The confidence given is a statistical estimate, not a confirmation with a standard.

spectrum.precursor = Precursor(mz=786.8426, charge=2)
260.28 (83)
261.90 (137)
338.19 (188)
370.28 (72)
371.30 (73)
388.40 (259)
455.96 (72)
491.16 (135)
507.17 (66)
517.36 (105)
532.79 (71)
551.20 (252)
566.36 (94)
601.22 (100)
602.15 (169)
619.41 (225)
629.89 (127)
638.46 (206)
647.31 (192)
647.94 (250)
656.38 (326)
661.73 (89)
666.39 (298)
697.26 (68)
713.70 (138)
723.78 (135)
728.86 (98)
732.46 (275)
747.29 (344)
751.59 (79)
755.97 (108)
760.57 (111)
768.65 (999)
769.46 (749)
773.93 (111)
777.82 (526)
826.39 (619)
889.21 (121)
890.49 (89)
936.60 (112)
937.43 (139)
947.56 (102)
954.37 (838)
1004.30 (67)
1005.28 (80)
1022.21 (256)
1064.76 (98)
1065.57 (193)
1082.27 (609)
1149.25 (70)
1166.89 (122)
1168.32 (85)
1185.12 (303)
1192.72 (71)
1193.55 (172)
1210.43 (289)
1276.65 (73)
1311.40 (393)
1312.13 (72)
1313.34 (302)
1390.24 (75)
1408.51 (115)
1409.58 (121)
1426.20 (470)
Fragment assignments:
260.28 → y2
551.20 → y4
666.39 → y5
826.39 → y6
954.37 → y7
1082.27 → y8
1210.43 → y9
1311.40 → y10
656.38 → y10++
261.90 → b2
491.16 → b4
747.29 → b6
1022.21 → b8
1185.12 → b9
1313.34 → b10
370.28 → y3-H2O
371.30 → y3-NH3
532.79 → y8-H2O++
601.22 → b5-H2O
602.15 → b5-NH3
889.21 → b7-H2O
1004.30 → b8-H2O
1005.28 → b8-NH3
1168.32 → b9-NH3
1408.51 → b11-H2O
777.82 → precursor-H2O++
Top hit: C(cam)TTQQQC(cam)DYQIK
Confidence: very high, 99%
Other contenders: none
Theoretical neutral mass: 1571.6708 Da
Matched intensity: 50%
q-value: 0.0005
Observed mass: 1571.671 Da

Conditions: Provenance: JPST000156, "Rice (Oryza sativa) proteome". Sample: Oryza sativa. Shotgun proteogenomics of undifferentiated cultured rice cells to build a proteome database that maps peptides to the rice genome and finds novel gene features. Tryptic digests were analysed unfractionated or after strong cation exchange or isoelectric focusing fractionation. The sample: material: undifferentiated cultured cells; extract: tryptic digest; fraction: SCX fraction 1. Protease used: trypsin. Instrument = LTQ Orbitrap. The fragment scans are low resolution (about ±0.5 m/z).